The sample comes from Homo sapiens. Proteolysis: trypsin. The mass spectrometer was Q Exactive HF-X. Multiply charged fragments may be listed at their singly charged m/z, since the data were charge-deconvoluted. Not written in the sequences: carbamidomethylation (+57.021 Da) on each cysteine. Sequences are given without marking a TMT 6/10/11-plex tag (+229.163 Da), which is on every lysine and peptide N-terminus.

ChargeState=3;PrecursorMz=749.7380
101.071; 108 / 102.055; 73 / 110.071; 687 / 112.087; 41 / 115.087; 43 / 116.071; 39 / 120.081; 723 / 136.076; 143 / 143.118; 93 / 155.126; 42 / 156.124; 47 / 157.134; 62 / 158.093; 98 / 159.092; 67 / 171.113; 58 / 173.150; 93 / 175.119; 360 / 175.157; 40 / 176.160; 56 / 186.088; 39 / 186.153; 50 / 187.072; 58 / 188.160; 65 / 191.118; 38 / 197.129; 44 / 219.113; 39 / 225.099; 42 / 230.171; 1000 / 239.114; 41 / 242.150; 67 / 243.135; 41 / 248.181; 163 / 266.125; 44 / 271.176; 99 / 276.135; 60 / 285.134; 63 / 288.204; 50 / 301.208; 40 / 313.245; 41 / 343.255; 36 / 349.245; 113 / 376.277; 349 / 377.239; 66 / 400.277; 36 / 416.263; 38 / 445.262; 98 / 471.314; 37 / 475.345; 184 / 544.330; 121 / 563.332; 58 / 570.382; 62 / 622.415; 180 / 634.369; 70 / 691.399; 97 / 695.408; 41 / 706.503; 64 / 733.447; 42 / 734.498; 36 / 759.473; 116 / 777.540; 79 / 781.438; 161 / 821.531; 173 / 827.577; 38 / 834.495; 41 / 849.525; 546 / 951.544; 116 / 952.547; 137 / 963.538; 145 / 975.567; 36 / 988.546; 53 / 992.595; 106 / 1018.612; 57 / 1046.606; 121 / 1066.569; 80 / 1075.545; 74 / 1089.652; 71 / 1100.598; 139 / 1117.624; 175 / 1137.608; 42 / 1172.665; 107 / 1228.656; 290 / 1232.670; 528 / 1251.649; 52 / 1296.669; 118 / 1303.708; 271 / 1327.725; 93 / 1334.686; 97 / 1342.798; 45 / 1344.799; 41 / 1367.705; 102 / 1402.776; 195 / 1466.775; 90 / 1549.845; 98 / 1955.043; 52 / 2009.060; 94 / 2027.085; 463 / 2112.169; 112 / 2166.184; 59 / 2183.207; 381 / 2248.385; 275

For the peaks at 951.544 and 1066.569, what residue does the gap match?
The distance between the peaks is 115.025, which fits the residue mass of aspartate (D), 115.027.

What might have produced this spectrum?
- FKDM[Oxidation]NADAVFAFQLR, very high

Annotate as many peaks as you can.
cleaved tag	230.171
imm. F	120.081
b(3)	849.525
b(7)-CH4SO	1232.670
y(1)	175.119
b(8)-CH4SO	1303.708
b(9)-CH4SO	1402.776
a(3)	821.531
y(6)	781.438
y(8) isotope	952.547
b(5)-CH4SO	1046.606
b(7)	1296.669
y(8)	951.544
a(1)	349.245
imm. Q	101.071
b(8)	1367.705
y(2)-NH3	271.176
b(10)-CH4SO	1549.845
y(1)-NH3	158.093
y(12)-CH4SO	1334.686
b(9)	1466.775
y(9)	1066.569
y(5)	634.369
b(1)	377.239
a(2)	706.503
y(4)	563.332
y(11)	1251.649
y(2)	288.204
y(10)	1137.608
imm. R-NH3	112.087
y(3)	416.263
b(2)	734.498

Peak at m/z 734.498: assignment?
At m/z 734.498 the ion is b(2), which denotes the first 2 residues (FK), charge 1+.